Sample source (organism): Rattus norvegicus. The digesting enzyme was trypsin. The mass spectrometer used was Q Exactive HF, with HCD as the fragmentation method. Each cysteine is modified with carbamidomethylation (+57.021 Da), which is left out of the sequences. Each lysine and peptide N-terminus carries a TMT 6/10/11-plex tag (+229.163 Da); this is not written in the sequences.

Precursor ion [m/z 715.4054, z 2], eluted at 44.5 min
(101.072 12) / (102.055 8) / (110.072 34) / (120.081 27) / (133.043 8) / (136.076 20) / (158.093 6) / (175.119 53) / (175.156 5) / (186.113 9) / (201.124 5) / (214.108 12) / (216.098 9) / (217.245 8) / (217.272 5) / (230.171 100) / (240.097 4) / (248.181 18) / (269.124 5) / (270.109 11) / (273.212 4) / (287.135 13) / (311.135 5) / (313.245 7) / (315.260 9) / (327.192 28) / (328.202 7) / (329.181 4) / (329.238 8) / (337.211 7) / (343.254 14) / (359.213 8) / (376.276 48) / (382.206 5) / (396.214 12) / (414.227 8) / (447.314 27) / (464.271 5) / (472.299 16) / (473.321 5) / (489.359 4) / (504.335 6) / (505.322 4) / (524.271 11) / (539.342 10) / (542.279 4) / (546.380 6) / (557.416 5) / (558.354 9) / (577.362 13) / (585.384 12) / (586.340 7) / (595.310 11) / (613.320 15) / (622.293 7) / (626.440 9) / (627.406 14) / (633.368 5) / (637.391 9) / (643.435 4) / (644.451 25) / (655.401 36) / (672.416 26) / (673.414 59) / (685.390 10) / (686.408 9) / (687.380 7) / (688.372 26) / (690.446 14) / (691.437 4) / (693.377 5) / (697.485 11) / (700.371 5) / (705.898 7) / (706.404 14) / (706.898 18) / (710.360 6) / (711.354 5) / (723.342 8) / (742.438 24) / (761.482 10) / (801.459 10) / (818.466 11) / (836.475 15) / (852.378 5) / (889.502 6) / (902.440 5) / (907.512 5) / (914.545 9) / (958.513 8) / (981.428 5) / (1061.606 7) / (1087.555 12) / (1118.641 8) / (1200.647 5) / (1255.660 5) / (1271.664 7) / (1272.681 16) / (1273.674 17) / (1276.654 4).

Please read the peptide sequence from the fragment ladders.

At charge 2+, a precursor m/z of 715.4054 gives a neutral mass of 1428.796 Da.

y series from the C-terminal end, starting value H2O + H+ (19.018):
y1 175.119: +156.101 = R
y(n) 742.438: +567.319 = a gap of unknown composition
y(n) 958.513: +216.075 = a gap, perhaps D + T, or E + S
y(n) 1087.555: +129.042 = E
Last y ion to MH+: 342.25 = L/I with the terminal +229.16

We read the b series from the N-terminus, starting from a proton (1.007):
b1 343.254: +342.247 = L/I with the terminal +229.16
b2 472.299: +129.045 = E
b4 688.372: +216.073 = a gap, perhaps D + T, or E + S
b5 801.459: +113.087 = L/I
b6 914.545: +113.086 = L/I
b7 1061.606: +147.061 = F
b8 1118.641: +57.035 = G
From the last b ion to the whole peptide (MH+, less water): 293.15 = a gap, perhaps H + R

From b 1118.641, y 175.119 and the neutral mass: 137.05 = H

From these steps alone: LE<gap 216.073>LLFGHR. Leu and Ile weigh the same, so both are written L.

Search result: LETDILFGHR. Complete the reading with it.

TD accounts for the 216.073 gap (calc. 216.075).
Calculated mass 1428.793 Da; observed 1428.796 Da.

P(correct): 0.99
Fragment annotation: 102.055 is imm E, 110.072 is imm H, 120.081 is imm F, 158.093 is y1-NH3, 175.119 is y1, 230.171 is tag ion, 315.260 is a1, 343.254 is b1, 472.299 is b2, 688.372 is b4, 706.404 is p-H2O++, 706.898 is p-NH3++, 742.438 is y6, 801.459 is b5, 914.545 is b6, 958.513 is y8, 1061.606 is b7, 1087.555 is y9, 1118.641 is b8